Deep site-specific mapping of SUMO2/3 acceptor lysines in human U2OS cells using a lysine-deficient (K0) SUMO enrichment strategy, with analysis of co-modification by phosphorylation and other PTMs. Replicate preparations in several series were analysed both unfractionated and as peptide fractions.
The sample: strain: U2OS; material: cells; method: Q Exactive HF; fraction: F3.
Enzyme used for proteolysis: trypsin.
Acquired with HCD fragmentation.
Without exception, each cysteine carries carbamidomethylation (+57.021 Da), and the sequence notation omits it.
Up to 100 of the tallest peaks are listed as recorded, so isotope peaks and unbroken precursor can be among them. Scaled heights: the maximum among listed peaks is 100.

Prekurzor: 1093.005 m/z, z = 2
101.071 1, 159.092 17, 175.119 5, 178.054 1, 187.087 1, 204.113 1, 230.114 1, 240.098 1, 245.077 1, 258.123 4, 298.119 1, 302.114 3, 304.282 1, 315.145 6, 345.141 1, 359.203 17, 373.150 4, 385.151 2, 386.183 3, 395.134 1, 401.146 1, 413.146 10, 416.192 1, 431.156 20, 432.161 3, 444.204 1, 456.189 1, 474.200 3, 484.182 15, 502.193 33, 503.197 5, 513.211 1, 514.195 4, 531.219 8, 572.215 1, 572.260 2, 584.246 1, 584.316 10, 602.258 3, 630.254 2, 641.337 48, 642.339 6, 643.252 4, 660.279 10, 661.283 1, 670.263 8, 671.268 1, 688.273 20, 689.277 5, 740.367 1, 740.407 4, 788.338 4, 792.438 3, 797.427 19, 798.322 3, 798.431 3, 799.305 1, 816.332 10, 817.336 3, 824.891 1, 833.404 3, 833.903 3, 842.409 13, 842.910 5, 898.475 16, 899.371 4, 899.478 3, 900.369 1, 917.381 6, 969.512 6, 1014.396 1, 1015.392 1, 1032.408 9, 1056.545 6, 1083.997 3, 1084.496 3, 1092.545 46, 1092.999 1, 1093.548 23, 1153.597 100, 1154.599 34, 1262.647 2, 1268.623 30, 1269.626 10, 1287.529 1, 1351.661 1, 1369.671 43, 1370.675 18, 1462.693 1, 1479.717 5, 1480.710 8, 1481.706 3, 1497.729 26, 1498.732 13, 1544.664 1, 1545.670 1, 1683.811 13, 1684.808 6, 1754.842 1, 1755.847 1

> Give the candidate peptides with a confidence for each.
  EDWAWQTDPSATGVGPQPSR - confident, 99%

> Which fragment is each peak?
101.071 = imm. Q; 159.092 = imm. W; 175.119 = y_1; 230.114 = int(QT); 245.077 = b_2; 258.123 = int(WA); 302.114 = int(DW); 315.145 = int(WQ); 345.141 = int(QTD); 359.203 = y_3; 373.150 = int(DWA); 386.183 = int(AWQ); 413.146 = b_3-18; 416.192 = int(WQT); 431.156 = b_3; 432.161 = b_3 M+1; 444.204 = int(WAW); 474.200 = a_4; 484.182 = b_4-18; 502.193 = b_4; 503.197 = b_4 M+1; 531.219 = int(WQTD); 572.260 = int(WAWQ); 584.316 = y_5; 641.337 = y_6; 642.339 = y_6 M+1; 660.279 = a_5; 661.283 = a_5 M+1; 670.263 = b_5-18; 671.268 = b_5-18 M+1; 688.273 = b_5; 689.277 = b_5 M+1; 740.367 = y_15-18(2+); 740.407 = y_7; 788.338 = a_6; 797.427 = y_8; 798.322 = b_6-18; 798.431 = y_8 M+1; 799.305 = b_6-17; 816.332 = b_6; 817.336 = b_6 M+1; 833.404 = y_16-18(2+); 833.903 = y_16-18(2+) M+1; 842.409 = y_16(2+); 842.910 = y_16(2+) M+1; 898.475 = y_9; 899.371 = b_7-18; 899.478 = y_9 M+1; 900.369 = b_7-18 M+1; 917.381 = b_7; 969.512 = y_10; 1014.396 = b_8-18; 1015.392 = b_8-18 M+1; 1032.408 = b_8; 1056.545 = y_11; 1083.997 = precursor-18(2+); 1084.496 = precursor-18(2+) M+1; 1092.999 = precursor(2+); 1153.597 = y_12; 1154.599 = y_12 M+1; 1268.623 = y_13; 1269.626 = y_13 M+1; 1287.529 = b_11; 1351.661 = y_14-18; 1369.671 = y_14; 1370.675 = y_14 M+1; 1479.717 = y_15-18; 1480.710 = y_15-17; 1481.706 = y_15-17 M+1; 1497.729 = y_15; 1498.732 = y_15 M+1; 1544.664 = b_14; 1545.670 = b_14 M+1; 1683.811 = y_16; 1684.808 = y_16 M+1; 1754.842 = y_17; 1755.847 = y_17 M+1